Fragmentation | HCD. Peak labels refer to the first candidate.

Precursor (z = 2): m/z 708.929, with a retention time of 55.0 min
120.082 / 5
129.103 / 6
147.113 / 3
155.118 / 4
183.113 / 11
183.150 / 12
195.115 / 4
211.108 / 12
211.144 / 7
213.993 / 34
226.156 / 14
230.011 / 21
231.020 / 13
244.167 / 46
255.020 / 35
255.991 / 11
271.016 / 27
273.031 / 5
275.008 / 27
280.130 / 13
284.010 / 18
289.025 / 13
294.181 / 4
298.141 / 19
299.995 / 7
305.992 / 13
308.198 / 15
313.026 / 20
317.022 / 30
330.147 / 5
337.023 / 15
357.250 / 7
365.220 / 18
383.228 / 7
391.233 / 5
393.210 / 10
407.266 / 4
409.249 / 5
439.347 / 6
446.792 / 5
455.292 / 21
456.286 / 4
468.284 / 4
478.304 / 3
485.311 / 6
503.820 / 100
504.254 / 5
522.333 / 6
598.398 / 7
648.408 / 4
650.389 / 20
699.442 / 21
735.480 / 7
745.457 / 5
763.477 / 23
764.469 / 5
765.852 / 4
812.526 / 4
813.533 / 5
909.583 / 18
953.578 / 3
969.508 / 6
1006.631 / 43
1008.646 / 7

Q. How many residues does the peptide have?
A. Peptide length = 13 residues.

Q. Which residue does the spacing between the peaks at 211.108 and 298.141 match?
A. Gap of 87.033 observed, consistent with residue mass 87.032 for serine (S).

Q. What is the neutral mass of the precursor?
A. Subtract 1.00728 from the m/z and multiply the result by 2: 1415.843 Da.

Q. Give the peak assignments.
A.
y1-H2O	129.10
y1	147.11
a2	183.11
b2	211.11
y2-H2O	226.16
y2	244.17
b3-H2O	280.13
b3	298.14
int LPP	308.20
y3	357.25
b4-H2O	393.21
y8^2	455.29
int LTIQ	456.29
y4-NH3	468.28
y4	485.31
y9^2	503.82
int PPLTI	522.33
y5	598.40
int PPLTIQ	650.39
y6	699.44
y7	812.53
y8	909.58
y9	1006.63

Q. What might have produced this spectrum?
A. [Gln->pyro-Glu]-QVSLPPLTIQLPK (almost certain)

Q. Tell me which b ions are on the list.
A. b2 and b3.

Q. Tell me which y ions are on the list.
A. y1, y2, y3, y4, y5, y6, y7, y8 and y9.